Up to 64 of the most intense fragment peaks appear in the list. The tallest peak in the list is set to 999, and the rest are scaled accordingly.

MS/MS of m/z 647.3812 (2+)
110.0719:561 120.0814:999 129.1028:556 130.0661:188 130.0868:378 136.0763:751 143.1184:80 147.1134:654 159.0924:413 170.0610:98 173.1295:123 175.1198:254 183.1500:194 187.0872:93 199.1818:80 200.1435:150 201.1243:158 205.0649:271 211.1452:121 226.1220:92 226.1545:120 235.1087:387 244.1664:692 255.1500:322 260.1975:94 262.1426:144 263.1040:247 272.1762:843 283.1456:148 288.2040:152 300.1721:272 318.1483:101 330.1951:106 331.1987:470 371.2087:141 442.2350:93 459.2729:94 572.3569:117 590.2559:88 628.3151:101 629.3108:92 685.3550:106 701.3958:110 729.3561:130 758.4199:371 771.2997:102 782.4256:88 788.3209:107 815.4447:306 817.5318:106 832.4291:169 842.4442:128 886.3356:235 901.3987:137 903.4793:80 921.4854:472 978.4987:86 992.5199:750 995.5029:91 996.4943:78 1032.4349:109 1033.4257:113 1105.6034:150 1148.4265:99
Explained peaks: 110.0719 = imm. H, 129.1028 = y1-H2O, 130.0868 = y1-NH3, 136.0763 = imm. Y, 147.1134 = y1, 260.1975 = y2, 330.1951 = b3-H2O, 817.5318 = y7, 832.4291 = b7-H2O, 903.4793 = b8-H2O, 921.4854 = b8
Leading candidate: HPLEPYLALLK
How sure: 90%
Could also be: n/a
Chemical formula: C63H100N14O15
Precursor mass error: -1.1 ppm
Backbone bonds with an ion: 4 of 10
Observed mass: 1292.748 Da
Order not shown by the fragments: H1-E4, P5-A8
Probable co-eluting peptide: WLAYGEIINGR, charge 2, m/z 646.34; its peaks: 175.1198 = y1, 300.1721 = b2, 371.2087 = b3, 701.3958 = y6, 758.4199 = y7, 992.5199 = y9, 1105.6034 = y10

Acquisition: The proteins had been digested by trypsin. The method of fragmentation was HCD.